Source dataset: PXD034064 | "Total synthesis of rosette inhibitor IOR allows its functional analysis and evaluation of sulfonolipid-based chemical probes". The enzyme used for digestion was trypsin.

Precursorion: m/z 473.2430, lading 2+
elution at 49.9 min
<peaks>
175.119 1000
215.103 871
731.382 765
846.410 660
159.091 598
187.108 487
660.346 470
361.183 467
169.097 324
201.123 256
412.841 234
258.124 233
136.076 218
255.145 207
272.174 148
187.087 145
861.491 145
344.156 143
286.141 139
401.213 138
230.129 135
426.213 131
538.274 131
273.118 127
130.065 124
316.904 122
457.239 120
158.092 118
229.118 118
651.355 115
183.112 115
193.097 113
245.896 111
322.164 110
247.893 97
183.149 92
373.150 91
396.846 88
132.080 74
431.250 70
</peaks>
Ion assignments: 158.092 y1-NH3, 159.091 immonium W, 175.119 y1, 187.108 a2, 215.103 b2, 230.129 internal AW-CO, 258.124 internal AW, 273.118 y2-NH3, 286.141 b3, 322.164 y5-NH3²⁺, 344.156 y3-NH3, 361.183 y3, 373.150 internal DAW, 457.239 y4-NH3, 660.346 y5, 731.382 y6, 846.410 y7
Best candidate: VDAWLADR (99%)
Monoisotopic mass: 944.4716 Da; Error: -0.1 ppm; Protein: Ribosomal protein L9 (PTSG_09696, F2UNS5); Location: 83-90